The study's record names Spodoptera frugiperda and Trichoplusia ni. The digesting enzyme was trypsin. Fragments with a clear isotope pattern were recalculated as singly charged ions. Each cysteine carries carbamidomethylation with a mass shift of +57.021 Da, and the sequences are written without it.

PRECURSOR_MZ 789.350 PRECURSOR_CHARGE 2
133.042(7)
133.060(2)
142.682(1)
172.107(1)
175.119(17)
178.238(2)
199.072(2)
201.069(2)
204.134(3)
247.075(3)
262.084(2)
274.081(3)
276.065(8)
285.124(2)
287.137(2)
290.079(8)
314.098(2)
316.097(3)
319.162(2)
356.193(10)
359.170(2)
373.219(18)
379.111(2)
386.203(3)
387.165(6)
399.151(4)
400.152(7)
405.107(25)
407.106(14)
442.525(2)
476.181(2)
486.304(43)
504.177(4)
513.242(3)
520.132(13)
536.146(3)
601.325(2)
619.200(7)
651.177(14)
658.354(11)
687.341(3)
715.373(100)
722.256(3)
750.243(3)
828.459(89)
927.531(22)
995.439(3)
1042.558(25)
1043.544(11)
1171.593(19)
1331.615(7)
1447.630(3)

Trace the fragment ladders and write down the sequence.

The precursor is at m/z 789.350, its charge is 2+, and its neutral mass is 1576.685 Da.

y ladder (C-terminus first), start = water + proton (19.018):
y1 175.119: +156.101 = R
y3 373.219: +198.100 = a gap that fits P + T (order open)
y4 486.304: +113.085 = L/I
y5 601.325: +115.021 = D
y6 658.354: +57.029 = G
y7 715.373: +57.019 = G
y8 828.459: +113.086 = L/I
y9 927.531: +99.072 = V
y10 1042.558: +115.027 = D
y11 1171.593: +129.035 = E
y12 1331.615: +160.022 = C(+57.02)
From the last y ion to the intact peptide (MH+): 246.08 = a gap that fits D + M (order open)

We read the b series from the N-terminus, starting from a proton (1.007):
b2 247.075: +246.068 = a gap that fits D + M (order open)
b3 407.106: +160.031 = C(+57.02)
b4 536.146: +129.040 = E
b5 651.177: +115.031 = D
b6 750.243: +99.066 = V

These singly charged ions give only part of the sequence: <246.068>CEDVLGGDL<198.100>R. Each L may be isoleucine.

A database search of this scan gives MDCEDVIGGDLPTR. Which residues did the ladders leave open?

- MD: calculated 246.067, observed 246.068
- PT: calculated 198.100, observed 198.100
Whole peptide: calculated 1576.686 Da, measured 1576.685.

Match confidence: 99%
Interpreted peaks: y7 (715.373) | y8 (828.459) | y4 (486.304) | DCE internal (405.107) | y10 (1042.558) | y9 (927.531) | y11 (1171.593) | y3 (373.219) | y1 (175.119) | b3 (407.106) | b5 (651.177) | DCED internal (520.132) | y6 (658.354) | y3-NH3 (356.193) | CE internal (290.079) | DC internal (276.065) | imm(C(cam)) (133.042) | y12 (1331.615) | CEDV internal (504.177) | b2 (247.075) | b4 (536.146) | b6 (750.243) | CE-CO internal (262.084) | a3 (379.111) | y5 (601.325)